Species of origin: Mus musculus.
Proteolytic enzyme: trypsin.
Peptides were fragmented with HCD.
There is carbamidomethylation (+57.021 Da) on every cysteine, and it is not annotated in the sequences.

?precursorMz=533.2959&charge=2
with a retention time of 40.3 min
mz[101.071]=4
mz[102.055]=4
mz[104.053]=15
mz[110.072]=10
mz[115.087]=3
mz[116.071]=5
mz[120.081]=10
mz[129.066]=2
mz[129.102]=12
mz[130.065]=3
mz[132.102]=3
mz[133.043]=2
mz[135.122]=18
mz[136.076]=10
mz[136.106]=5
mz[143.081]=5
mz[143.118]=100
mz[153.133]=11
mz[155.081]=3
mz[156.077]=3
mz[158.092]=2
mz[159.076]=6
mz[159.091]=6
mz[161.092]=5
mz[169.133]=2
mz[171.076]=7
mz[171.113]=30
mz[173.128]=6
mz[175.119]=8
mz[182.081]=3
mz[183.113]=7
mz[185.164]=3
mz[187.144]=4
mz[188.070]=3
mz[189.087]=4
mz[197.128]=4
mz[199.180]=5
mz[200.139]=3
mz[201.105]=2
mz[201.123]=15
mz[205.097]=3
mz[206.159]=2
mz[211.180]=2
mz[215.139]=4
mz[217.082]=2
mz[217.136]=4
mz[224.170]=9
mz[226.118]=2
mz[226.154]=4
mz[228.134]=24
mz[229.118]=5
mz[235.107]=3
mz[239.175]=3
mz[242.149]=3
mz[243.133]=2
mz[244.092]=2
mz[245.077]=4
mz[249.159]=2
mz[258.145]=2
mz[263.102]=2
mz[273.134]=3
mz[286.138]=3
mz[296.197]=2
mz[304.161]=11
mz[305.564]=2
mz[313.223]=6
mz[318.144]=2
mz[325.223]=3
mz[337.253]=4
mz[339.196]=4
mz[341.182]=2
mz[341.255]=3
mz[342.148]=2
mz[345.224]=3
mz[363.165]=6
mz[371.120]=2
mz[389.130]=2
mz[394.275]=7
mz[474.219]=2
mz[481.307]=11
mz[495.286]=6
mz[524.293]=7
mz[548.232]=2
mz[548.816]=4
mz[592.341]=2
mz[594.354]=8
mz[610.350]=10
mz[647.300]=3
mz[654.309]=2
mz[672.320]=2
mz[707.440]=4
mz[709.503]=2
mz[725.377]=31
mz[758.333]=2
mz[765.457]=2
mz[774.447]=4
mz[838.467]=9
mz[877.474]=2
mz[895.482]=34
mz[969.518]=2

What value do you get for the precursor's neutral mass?
Applying (m/z − 1.00728) × 2 yields 1064.577 Da.

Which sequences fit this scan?
GLGLDESGLAK(+6.02)
Assignment confidence: very high

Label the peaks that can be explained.
153.133 -> y1, 224.170 -> y2, 337.253 -> y3, 394.275 -> y4, 481.307 -> y5, 610.350 -> y6, 725.377 -> y7, 838.467 -> y8, 895.482 -> y9, 171.113 -> b2, 228.134 -> b3, 672.320 -> b7, 135.122 -> y1-H2O, 136.106 -> y1-NH3, 206.159 -> y2-H2O, 592.341 -> y6-H2O, 877.474 -> y9-H2O, 654.309 -> b7-H2O, 143.118 -> a2, 200.139 -> a3, 524.293 -> p-H2O^2, 189.087 -> internal ES-CO, 201.123 -> internal LD-CO, 217.082 -> internal ES, 229.118 -> internal LD, 242.149 -> internal GLA, 245.077 -> internal DE, 258.145 -> internal SGL, 286.138 -> internal GLD, 389.130 -> internal DESG, 102.055 -> imm E